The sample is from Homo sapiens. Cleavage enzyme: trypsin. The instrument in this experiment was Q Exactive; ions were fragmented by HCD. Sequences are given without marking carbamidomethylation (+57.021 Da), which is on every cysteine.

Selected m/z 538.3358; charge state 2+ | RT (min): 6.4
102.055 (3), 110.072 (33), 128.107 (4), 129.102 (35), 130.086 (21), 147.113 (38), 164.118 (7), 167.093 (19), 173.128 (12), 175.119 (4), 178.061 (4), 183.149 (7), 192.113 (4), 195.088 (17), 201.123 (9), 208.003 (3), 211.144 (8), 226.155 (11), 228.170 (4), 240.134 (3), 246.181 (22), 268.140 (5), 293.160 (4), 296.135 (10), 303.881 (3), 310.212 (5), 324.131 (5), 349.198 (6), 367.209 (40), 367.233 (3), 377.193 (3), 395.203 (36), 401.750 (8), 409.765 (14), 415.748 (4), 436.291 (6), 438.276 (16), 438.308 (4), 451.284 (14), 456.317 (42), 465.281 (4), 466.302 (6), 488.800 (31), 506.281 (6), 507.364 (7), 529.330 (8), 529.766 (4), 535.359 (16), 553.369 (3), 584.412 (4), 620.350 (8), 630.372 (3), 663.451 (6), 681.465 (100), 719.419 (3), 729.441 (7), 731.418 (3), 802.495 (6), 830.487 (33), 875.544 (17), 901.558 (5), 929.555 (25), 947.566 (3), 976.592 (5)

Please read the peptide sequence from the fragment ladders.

The precursor at m/z 538.3358, charge 2+, has a neutral mass of 1074.657 Da.

Series: y; read from: C-terminus; start: water plus a proton (19.018):
y1 147.113: +128.095 = K
y2 246.181: +99.068 = V
y4 456.317: +210.136 = tentatively L/I + P, order unknown
y5 584.412: +128.095 = K
y6 681.465: +97.053 = P
y8 875.544: +194.079 = tentatively G + H, order unknown
y9 976.592: +101.048 = T
MH+ - last y ion: 99.07 = V

b series, N-terminal residue first, counted from a proton (1.007):
b2 201.123: +200.116 = tentatively L/I + S, or T + V, order unknown
b4 395.203: +194.080 = tentatively G + H, order unknown
b6 620.350: +225.147 = tentatively K + P, order unknown
b8 830.487: +210.137 = tentatively L/I + P, order unknown
b9 929.555: +99.068 = V
Subtracting water and the last b ion from MH+: 128.10 = K

From these steps alone: VT[194.080]PK[210.137]VK.

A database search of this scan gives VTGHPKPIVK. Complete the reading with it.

194.080: GH, 194.080 by calculation
210.137: PI, 210.137 by calculation
Its calculated mass is 1074.655 Da, and the precursor gives 1074.657.

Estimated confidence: 99%
Explained peaks: y1 147.113, y2 246.181, y4 456.317, y5 584.412, y6 681.465, y7++ 409.765, y8 875.544, y8++ 438.276, y9 976.592, y9++ 488.800, b2 201.123, b4 395.203, b6 620.350, b8 830.487, b8++ 415.748, b9 929.555, b9++ 465.281, y1-H2O 129.102, y1-NH3 130.086, y2-H2O 228.170, y4-H2O 438.308, b3-H2O 240.134, b4-H2O 377.193, a2 173.128, a4 367.209, a8 802.495, a9 901.558, precursor-H2O++ 529.330, int. GH-CO 167.093, int. PI-CO 183.149, int. GH 195.088, int. PI 211.144, int. PK 226.155, int. TGH 296.135, int. PIV 310.212, int. PKPI 436.291, int. PKPIV 535.359, Imm-H 110.072